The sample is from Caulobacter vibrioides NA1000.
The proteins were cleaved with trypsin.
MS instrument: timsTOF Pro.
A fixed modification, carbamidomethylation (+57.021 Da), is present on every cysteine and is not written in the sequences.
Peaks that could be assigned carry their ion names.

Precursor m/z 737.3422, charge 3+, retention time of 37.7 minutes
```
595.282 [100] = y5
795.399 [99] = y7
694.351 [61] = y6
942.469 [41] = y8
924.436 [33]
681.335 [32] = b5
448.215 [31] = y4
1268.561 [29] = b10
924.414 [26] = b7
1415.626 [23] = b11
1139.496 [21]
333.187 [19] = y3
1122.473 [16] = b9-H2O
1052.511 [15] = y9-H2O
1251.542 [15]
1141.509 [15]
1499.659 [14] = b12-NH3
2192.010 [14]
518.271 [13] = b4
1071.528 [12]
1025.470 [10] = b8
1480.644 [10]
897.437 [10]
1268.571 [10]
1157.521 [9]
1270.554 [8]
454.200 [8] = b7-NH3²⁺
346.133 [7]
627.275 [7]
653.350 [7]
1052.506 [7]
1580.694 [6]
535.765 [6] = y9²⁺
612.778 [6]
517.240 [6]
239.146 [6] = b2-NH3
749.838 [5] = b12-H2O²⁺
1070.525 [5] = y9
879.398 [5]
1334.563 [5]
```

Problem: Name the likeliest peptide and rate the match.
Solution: VRDFYNETDQFTVFDSAR, probability 99%

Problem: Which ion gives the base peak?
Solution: The ion at m/z 595.282 is y5, corresponding to the last 5 residues (FDSAR), charge 1+.

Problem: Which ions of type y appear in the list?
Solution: y3, y4, y5, y6, y7, y8 and y9.

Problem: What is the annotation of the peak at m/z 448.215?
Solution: The annotation at m/z 448.215 is y4, which stands for the last 4 residues (DSAR), charge 1+.